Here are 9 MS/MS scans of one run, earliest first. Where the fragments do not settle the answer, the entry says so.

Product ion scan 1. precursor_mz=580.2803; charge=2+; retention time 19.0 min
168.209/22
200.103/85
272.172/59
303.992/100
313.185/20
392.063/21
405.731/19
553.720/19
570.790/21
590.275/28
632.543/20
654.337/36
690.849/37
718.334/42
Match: AQLEQGGPGM[Oxidation]R [90%]
Annotated peaks: y6+ at 590.275 | y7+ +Q at 718.334 | b2+ +AQ at 200.103 | b3+ +L at 313.185

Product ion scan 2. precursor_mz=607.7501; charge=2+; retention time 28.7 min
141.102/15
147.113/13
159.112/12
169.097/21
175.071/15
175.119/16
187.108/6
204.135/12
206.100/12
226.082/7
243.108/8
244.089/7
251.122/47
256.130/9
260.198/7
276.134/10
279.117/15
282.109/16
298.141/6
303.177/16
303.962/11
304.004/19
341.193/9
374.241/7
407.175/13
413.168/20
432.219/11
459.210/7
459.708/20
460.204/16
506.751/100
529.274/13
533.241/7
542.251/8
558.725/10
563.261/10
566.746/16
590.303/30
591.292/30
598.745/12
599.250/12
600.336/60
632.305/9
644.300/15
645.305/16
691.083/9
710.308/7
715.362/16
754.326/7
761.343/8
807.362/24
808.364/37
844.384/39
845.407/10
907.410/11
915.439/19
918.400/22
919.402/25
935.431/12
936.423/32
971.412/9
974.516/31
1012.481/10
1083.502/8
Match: QDFNM[Oxidation]MEQR [90%]
Annotated peaks: y1+ +R at 175.119 | y2+ +Q at 303.177 | y3+ +E at 432.219 | y4+ +M at 563.261 | y5+ +M[Oxidation] at 710.308 | y7+ +FN at 971.412 | b2+ +QD at 244.089 | y7-CH4SO+ at 907.410 | b2-H2O+ at 226.082 | p-H2O++ at 598.745 | p-H2O++ iso1 at 599.250

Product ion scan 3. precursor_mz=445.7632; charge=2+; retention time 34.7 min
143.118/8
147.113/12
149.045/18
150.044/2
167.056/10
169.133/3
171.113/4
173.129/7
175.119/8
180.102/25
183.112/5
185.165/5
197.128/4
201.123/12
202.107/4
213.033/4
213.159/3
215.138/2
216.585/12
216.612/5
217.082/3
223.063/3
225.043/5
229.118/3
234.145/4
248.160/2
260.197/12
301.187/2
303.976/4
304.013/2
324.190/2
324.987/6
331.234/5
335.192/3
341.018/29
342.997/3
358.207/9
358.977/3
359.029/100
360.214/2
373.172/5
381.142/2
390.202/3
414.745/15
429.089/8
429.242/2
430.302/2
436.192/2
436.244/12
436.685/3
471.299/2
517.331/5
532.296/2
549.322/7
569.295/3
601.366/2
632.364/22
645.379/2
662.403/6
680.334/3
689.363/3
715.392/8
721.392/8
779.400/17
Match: EVLLTTSK [90%]
Annotated peaks: y1+ +K at 147.113 | y2+ +S at 234.145 | y3+ +T at 335.192 | y4+ +T at 436.244 | y5+ +L at 549.322 | y6+ +L at 662.403 | b2+ +EV at 229.118 | y5-NH3+ at 532.296 | y6-NH3+ at 645.379 | b3-H2O+ at 324.190 | a2+ at 201.123

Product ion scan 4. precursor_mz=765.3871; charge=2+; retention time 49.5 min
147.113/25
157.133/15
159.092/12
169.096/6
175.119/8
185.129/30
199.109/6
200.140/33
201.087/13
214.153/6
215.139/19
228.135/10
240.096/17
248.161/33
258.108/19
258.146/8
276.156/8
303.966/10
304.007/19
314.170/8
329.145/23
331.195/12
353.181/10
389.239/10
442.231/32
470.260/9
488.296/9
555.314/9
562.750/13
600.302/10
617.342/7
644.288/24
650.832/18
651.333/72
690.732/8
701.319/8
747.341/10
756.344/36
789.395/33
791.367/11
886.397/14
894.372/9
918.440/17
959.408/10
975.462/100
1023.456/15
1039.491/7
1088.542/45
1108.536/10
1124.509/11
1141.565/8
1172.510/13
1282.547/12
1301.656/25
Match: IAEQLGEGDEVIEK [99%]
Annotated peaks: y1+ +K at 147.113 | y2+ +E at 276.156 | y3+ +I at 389.239 | y5+ +EV at 617.342 | y7+ +GD at 789.395 | y8+ +E at 918.440 | y9+ +G at 975.462 | y10+ +L at 1088.542 | b2+ +IA at 185.129 | b3+ +E at 314.170 | b4+ +Q at 442.231 | b5+ +L at 555.314 | y2-H2O+ at 258.146 | y11-NH3++ at 600.302 | b11-NH3+ at 1124.509 | a2+ at 157.133 | int. AEQ at 329.145

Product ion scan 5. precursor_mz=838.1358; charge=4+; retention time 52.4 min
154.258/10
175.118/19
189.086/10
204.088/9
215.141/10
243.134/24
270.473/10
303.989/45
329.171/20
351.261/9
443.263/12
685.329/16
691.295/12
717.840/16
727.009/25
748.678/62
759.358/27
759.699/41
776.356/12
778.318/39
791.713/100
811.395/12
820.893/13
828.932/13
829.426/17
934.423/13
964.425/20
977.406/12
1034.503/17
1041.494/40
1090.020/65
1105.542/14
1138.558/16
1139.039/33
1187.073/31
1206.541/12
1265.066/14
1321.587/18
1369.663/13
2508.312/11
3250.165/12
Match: STLGDTEASDPPPPYSDLHPNNQESTLSHSR [60%]; something else [40%]
Annotated peaks: y1+ +R at 175.118 | y12+ at 1369.663 | y12++ at 685.329 | y18++ at 1041.494 | y19++ +P at 1090.020 | y19+++ at 727.009 | y20++ +P at 1138.558 | y20+++ at 759.358 | y21++ +P at 1187.073 | y21+++ at 791.713 | b2+ +ST at 189.086 | b10+ at 977.406 | int. TL at 215.141 | y20+++ iso1 at 759.699

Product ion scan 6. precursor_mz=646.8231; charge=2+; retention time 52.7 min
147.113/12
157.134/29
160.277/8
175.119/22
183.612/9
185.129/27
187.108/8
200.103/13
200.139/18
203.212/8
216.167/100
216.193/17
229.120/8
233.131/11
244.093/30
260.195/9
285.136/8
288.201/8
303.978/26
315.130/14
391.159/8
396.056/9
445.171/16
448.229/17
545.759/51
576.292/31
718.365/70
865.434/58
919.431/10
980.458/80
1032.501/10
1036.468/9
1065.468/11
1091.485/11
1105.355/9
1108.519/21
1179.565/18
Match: LAQDFAAQC[Carbamidomethyl]LR [99%]
Annotated peaks: y1+ +R at 175.119 | y2+ +L at 288.201 | y3+ +C[Carbamidomethyl] at 448.229 | y4+ +Q at 576.292 | y6+ +AA at 718.365 | y7+ +F at 865.434 | y8+ +D at 980.458 | y9+ +Q at 1108.519 | y10+ +A at 1179.565 | b2+ +LA at 185.129 | y9-NH3+ at 1091.485 | y9-H2O++ at 545.759 | a2+ at 157.134 | int. AQ at 200.103 | int. QD at 244.093 | int. AQD at 315.130 | int. QDF at 391.159

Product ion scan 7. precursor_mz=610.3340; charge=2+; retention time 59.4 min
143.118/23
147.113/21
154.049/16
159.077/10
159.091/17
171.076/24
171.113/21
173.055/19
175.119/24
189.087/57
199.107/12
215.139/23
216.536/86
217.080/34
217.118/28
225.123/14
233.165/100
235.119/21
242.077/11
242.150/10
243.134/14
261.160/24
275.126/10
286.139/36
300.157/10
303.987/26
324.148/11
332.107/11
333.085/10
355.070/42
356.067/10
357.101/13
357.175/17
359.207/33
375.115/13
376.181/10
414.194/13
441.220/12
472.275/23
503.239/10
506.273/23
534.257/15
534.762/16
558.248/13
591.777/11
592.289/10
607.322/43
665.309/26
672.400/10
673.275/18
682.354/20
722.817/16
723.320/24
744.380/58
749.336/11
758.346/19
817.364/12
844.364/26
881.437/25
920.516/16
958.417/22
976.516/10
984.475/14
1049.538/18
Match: VADVYSLPVEK [90%]
Annotated peaks: y1+ +K at 147.113 | y4+ +PVE at 472.275 | y6+ +SL at 672.400 | y9+ +DVY at 1049.538 | b2+ +VA at 171.113 | b3+ +D at 286.139 | a2+ at 143.118
Another precursor seems to contribute: SEDGSDC[Carbamidomethyl]GDADFDWHHTFPSR, 4+, precursor 610.24. Ions: y1+ at 175.119 | b2+ at 217.080 | b3+ at 332.107 | y4+ at 506.273 | y5+ at 607.322 | y6+ at 744.380 | y7+ at 881.437

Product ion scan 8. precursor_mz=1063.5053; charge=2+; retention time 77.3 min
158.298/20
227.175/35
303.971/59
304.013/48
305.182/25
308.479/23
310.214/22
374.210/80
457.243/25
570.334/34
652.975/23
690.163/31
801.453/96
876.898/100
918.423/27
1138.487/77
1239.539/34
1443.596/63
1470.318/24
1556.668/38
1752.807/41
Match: LLM[Oxidation]PVLGM[Oxidation]TPADDFC[Carbamidomethyl]QGTK [90%]
Annotated peaks: y3+ +GTK at 305.182 | y10+ at 1138.487 | y11+ +T at 1239.539 | y13+ +GM[Oxidation] at 1443.596 | y14+ +L at 1556.668 | y16+ +PV at 1752.807 | y16++ at 876.898 | b2+ +LL at 227.175 | b3+ +M[Oxidation] at 374.210 | b5+ +PV at 570.334 | b3-CH4SO+ at 310.214

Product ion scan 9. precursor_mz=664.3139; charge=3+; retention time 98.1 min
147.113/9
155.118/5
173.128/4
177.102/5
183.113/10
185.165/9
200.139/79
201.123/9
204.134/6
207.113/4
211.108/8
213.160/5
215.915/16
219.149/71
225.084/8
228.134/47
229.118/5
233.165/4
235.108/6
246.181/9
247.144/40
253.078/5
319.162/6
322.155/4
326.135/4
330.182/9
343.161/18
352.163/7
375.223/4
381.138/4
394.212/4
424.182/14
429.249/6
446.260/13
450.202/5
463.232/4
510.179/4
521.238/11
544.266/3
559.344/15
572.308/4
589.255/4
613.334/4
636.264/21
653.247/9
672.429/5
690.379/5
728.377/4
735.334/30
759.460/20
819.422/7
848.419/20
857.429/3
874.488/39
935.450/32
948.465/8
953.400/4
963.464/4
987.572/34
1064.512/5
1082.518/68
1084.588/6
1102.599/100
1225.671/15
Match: GFFIEPTVFSNVTDDM[Oxidation]R [50%]; something else [50%]
Annotated peaks: y2+ +M[Oxidation]R at 322.155 | y5+ +TDD at 653.247 | y8+ +SNV at 953.400 | b3+ +GFF at 352.163 | y5-CH4SO+ at 589.255 | a2+ at 177.102

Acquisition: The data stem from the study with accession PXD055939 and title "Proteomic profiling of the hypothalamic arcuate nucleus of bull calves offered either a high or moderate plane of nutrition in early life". Sample from Bos taurus. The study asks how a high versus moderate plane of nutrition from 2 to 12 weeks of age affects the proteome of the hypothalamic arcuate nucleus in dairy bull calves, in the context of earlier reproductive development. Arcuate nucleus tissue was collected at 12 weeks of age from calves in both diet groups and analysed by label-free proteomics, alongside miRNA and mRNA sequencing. Tissue homogenised with beads, protein extracted and digested with the PreOmics iST kit; peptides in 3% acetonitrile/0.1% formic acid analysed by label-free nanoLC-MS/MS on an M-Class UPLC coupled to a Q Exactive HF-X; MaxQuant/Andromeda search. The sample: material: hypothalamic arcuate nucleus. Proteolysis was carried out with trypsin. Fragmentation was done with HCD.